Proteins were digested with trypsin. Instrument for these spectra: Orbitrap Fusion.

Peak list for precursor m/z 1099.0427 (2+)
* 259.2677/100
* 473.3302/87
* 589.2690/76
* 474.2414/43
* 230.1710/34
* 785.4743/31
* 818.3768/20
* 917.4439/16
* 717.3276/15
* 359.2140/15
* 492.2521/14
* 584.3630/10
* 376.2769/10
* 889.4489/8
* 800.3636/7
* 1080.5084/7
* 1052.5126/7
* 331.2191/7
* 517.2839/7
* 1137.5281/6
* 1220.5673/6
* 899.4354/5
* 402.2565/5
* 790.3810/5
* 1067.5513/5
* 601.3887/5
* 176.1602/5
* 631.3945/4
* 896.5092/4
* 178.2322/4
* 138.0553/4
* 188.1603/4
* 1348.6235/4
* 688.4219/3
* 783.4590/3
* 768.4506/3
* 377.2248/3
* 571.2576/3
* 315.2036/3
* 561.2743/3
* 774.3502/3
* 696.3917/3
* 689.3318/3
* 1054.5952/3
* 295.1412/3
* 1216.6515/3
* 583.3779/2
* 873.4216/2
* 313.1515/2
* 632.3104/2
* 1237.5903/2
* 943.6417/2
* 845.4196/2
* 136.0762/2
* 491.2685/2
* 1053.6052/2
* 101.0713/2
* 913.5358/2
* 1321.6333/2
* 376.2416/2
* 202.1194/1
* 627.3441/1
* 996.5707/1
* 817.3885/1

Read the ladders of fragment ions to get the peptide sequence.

Converting the precursor at m/z 1099.0427 (2+) to neutral mass gives 2196.071 Da.

Take water plus a proton (19.018) as the start and read the y series from the C-terminus:
y1 376.2769: +357.2591 = K(+229.16)
y2 473.3302: +97.0533 = P
y3 601.3887: +128.0585 = Q
y4 688.4219: +87.0332 = S
y5 785.4743: +97.0524 = P
y6 913.5358: +128.0615 = Q
The last y ion falls 1283.54 short of MH+, which corresponds to unidentified residues

The b ions, taken from the N-terminus, build up from a proton (1.007):
b1 359.2140: +358.2067 = E with the terminal +229.16
b2 474.2414: +115.0274 = D
b3 589.2690: +115.0276 = maybe D
b4 717.3276: +128.0586 = Q
b5 818.3768: +101.0492 = T
b6 917.4439: +99.0671 = V
b7 1080.5084: +163.0645 = Y
b8 1137.5281: +57.0197 = G

From b 1137.5281, y 913.5358 and the neutral mass: 147.02 = M(+15.99)

The steps fix (tmt)-ED[gap 115.0276]QTVYGM(ox)QPSQPK(tmt), where a mass stands for residues that they leave open.

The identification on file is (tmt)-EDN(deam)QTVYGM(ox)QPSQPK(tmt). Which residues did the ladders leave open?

- N(deam): calculated 115.027, observed 115.0276
Total: 2196.077 Da calculated, 2196.071 Da from the precursor.

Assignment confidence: almost certain
Explained peaks:
473.3302 → y2
589.2690 → b3
474.2414 → b2
230.1710 → whole tag
785.4743 → y5
818.3768 → b5
917.4439 → b6
717.3276 → b4
359.2140 → b1
584.3630 → y3-NH3
376.2769 → y1
889.4489 → a6
800.3636 → b5-H2O
1080.5084 → b7
1052.5126 → a7
331.2191 → a1
1137.5281 → b8
1220.5673 → b9-CH4SO
899.4354 → b6-H2O
790.3810 → a5
601.3887 → y3
896.5092 → y6-NH3
1348.6235 → b10-CH4SO
688.4219 → y4
768.4506 → y5-NH3
571.2576 → b3-H2O
561.2743 → a3
689.3318 → a4
295.1412 → internal-QPS-H2O
1216.6515 → y9-CH4SO
583.3779 → y3-H2O
313.1515 → internal-QPS
136.0762 → imm(Y)
101.0713 → imm(Q)
913.5358 → y6
996.5707 → y7-CH4SO